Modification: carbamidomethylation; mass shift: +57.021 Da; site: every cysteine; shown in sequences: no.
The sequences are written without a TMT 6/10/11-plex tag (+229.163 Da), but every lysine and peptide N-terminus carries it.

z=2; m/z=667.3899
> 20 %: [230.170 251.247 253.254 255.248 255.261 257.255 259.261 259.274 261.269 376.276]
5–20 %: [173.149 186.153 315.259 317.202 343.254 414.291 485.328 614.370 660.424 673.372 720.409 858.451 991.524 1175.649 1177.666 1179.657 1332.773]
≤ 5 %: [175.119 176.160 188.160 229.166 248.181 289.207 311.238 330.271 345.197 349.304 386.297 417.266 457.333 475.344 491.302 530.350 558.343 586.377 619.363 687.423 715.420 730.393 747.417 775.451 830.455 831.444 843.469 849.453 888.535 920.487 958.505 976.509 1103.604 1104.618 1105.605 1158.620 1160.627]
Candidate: LAAETQDK (prob. 99%)
Calculated mass: 1332.7655 Da; Intensity explained: 26%; Bond coverage: 7 of 7; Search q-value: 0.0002; From protein: Nucleoprotein TPR (MGAL_10B042944, A0A8B6CXG1); Protein's organism: Mytilus galloprovincialis; Measured neutral mass: 1332.765 Da; Order not shown by the fragments: none
Explained peaks: {"y1": 376.276, "y2": 491.302, "y3": 619.363, "y4": 720.409, "y5": 849.453, "y6": 920.487, "y7": 991.524, "b1": 343.254, "b2": 414.291, "b3": 485.328, "b4": 614.370, "b5": 715.420, "b6": 843.469, "b7": 958.505, "y5-H2O": 831.444, "a1": 315.259, "a2": 386.297, "a3": 457.333, "a4": 586.377, "a5": 687.423, "whole tag": 230.170}

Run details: Origin (species): Mytilus galloprovincialis. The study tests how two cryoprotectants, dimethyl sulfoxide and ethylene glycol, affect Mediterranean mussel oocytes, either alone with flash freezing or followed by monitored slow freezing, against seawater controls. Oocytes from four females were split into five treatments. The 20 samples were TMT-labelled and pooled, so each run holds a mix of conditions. Conditions of this sample: material: oocytes; multiplexed conditions: seawater control, DMSO 1.5 M, ethylene glycol 1.5 M, each cryoprotectant with flash freezing or monitored slow freezing; fraction: 3. Digestion protease: trypsin. Run on LTQ Orbitrap Elite.